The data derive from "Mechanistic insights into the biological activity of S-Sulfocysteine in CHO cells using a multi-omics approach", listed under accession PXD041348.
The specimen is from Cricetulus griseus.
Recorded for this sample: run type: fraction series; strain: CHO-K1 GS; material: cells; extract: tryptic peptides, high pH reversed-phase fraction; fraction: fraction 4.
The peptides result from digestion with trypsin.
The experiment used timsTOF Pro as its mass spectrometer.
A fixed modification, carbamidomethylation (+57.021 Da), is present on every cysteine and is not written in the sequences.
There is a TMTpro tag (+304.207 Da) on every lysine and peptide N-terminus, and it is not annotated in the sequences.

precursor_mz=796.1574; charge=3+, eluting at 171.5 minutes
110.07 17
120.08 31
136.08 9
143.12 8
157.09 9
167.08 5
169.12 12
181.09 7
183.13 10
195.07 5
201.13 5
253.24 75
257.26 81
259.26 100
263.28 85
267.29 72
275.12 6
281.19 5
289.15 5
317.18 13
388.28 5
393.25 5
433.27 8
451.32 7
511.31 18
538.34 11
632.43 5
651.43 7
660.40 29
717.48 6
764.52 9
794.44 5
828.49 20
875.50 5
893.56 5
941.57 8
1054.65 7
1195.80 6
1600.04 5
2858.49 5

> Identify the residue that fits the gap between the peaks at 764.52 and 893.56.
gap=129.04; residue=glutamate (E); residue mass=129.04

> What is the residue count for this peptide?
It contains 16 residues.

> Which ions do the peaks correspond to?
660.40 [b3], 828.49 [b5], 511.31 [y6^2], 538.34 [y2], 764.52 [y4], 433.27 [b1], 941.57 [b6], 451.32 [y1], 1054.65 [b7], 651.43 [y3], 893.56 [y5]

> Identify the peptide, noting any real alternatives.
QLNPALIPTLQELLSK
Estimated confidence: 0.99

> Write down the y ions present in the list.
y1, y2, y3, y4, y5 and y6.